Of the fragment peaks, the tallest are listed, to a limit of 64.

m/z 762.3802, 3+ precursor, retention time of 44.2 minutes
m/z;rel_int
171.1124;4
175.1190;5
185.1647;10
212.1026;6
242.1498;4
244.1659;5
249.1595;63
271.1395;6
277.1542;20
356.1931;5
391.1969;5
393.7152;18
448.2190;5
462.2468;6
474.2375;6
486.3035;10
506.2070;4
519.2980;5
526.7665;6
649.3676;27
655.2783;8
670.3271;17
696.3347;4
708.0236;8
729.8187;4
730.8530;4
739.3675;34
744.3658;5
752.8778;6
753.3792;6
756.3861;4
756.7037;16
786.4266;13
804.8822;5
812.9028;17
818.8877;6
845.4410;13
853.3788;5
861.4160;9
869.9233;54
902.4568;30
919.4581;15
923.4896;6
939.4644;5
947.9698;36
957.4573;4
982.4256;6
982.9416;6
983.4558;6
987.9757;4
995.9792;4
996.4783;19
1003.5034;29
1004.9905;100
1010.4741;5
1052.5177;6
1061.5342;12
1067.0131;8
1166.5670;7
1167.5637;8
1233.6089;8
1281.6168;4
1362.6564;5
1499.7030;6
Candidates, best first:
1) YLNGVNFPGRDEHHYITPR (99%)
PTMs: none
Molecular formula: C103H149N31O29
Calculated monoisotopic mass: 2284.1137 Da
Mass error: +2.2 ppm
Explained intensity: 73%
Bond coverage: 14 of 18
Order taken from the database: P8-R10, I16-P18
Fragment annotation:
1004.9905 → y17++
249.1595 → a2
869.9233 → y14++
947.9698 → y16++
739.3675 → y12++
649.3676 → y5
277.1542 → b2
996.4783 → y17-NH3++
393.7152 → y6++
670.3271 → y17+++
812.9028 → y13++
756.7037 → precursor-NH3+++
919.4581 → y15++
786.4266 → y6
1061.5342 → y18++
486.3035 → y4
861.4160 → y14-NH3++
1167.5637 → y9
1233.6089 → b11
708.0236 → y18+++
1499.7030 → b13
271.1395 → int. NGV
818.8877 → b14++
526.7665 → y8++
1052.5177 → y8
462.2468 → y7++
923.4896 → y7
175.1190 → y1
391.1969 → b3
356.1931 → y3-NH3
939.4644 → y16-NH3++
1362.6564 → b12
448.2190 → b4
995.9792 → y17-H2O++
730.8530 → y12-NH3++

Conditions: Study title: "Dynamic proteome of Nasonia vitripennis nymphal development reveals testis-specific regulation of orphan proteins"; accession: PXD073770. Taxon: Nasonia vitripennis. Proteins were subjected to digestion with trypsin. MS instrument: Q Exactive HF.